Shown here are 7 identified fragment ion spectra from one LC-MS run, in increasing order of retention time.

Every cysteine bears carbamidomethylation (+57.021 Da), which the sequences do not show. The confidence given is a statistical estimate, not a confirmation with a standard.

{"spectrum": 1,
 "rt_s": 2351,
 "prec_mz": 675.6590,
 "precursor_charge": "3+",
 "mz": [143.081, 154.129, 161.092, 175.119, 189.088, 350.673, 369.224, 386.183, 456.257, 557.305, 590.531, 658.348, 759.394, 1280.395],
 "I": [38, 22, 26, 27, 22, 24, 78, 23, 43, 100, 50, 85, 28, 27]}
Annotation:
175.119 y1 +R
369.224 y3 +PP
456.257 y4 +S
557.305 y5 +T
658.348 y6 +T
759.394 y7 +T
189.088 b2 +ST
161.092 a2
Ranked matches:
1. STPDTATTTTTSTTTTSPPR (90%)

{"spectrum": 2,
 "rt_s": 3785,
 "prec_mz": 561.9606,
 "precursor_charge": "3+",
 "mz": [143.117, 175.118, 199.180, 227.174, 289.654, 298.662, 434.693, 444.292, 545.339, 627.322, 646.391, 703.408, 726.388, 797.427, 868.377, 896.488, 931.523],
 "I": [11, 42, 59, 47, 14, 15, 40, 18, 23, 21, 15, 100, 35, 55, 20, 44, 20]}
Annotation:
175.118 y1 +R
444.292 y4 +GVL
545.339 y5 +T
646.391 y6 +T
703.408 y7 +G
931.523 y9 +DL
868.377 b8
434.693 b8^2+
Ranked matches:
1. HKDGSVEDLGTTGVLR (90%)

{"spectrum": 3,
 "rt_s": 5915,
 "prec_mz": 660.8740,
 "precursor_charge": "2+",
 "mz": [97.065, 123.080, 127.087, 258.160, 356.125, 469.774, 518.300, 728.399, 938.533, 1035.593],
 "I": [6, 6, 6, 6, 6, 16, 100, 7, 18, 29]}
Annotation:
728.399 y6
938.533 y8 +PL
469.774 y8^2+
1035.593 y9 +P
518.300 y9^2+
258.160 a2
Ranked matches:
1. VWPPLQLQPSR (90%)

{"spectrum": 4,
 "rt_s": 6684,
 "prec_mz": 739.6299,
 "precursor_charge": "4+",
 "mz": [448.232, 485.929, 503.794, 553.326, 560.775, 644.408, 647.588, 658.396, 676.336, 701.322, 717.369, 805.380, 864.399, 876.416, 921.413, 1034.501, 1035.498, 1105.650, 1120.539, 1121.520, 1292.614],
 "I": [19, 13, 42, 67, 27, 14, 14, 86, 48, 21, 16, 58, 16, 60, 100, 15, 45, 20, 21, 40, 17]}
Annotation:
701.322 y5
864.399 y6 +Y
921.413 y7 +G
1034.501 y8 +L
1121.520 y9 +S
503.794 b10^2+
1105.650 b11 +V
553.326 b11^2+
658.396 b13^2+ +PI
Ranked matches:
1. RVAALSITHGVPIPSM(ox)TSSLGYFDTYR (90%)

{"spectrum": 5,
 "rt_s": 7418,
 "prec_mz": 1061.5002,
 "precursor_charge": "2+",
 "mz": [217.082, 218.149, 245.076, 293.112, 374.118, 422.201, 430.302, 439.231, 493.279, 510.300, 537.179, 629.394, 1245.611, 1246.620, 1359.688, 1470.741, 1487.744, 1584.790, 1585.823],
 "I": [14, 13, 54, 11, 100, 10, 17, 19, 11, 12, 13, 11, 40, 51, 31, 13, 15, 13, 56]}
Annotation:
218.149 y2 +AK
430.302 y4 +IV
629.394 y6 +AQ
1245.611 y11
1585.823 y14 +VQL
245.076 b2 +DE
374.118 b3 +E
537.179 b4 +Y
217.082 a2
293.112 EY internal
1246.620 y11 iso1
Ranked matches:
1. DEEYVQLGDEEWAQIVAK (90%)

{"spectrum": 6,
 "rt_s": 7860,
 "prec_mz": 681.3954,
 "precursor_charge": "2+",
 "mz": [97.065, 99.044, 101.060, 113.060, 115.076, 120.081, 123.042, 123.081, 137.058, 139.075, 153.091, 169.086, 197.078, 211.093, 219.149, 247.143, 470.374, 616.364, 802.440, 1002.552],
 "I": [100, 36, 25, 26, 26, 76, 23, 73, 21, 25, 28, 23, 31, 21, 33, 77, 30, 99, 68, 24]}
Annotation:
616.364 y6
802.440 y7 +W
1002.552 y9 +SI
247.143 b2 +VF
219.149 a2
120.081 Imm-F
Ranked matches:
1. VFLSIWPTGLTK (90%)

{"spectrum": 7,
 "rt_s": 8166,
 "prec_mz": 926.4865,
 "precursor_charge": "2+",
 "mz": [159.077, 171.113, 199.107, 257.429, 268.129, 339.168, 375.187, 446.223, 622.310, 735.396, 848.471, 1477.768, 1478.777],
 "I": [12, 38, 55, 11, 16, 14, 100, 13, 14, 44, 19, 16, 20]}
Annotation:
375.187 y4
446.223 y5 +A
622.310 b5
735.396 b6 +L
848.471 b7 +I
1477.768 b14
159.077 y2-H2O
171.113 PT-CO internal
199.107 PT internal
1478.777 b14 iso1
Ranked matches:
1. AHLNWLIDSLTAAAPTSA (90%)

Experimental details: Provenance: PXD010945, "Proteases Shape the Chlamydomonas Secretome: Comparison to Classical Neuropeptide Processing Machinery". The material is from Chlamydomonas reinhardtii. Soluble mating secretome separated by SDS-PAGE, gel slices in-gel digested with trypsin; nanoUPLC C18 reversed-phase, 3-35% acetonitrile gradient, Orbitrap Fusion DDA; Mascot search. Recorded for this sample: material: soluble secretome of mating gametes; extract: SDS-PAGE gel slice, tryptic digest. Digestion enzyme: trypsin. The instrument used was Orbitrap Fusion.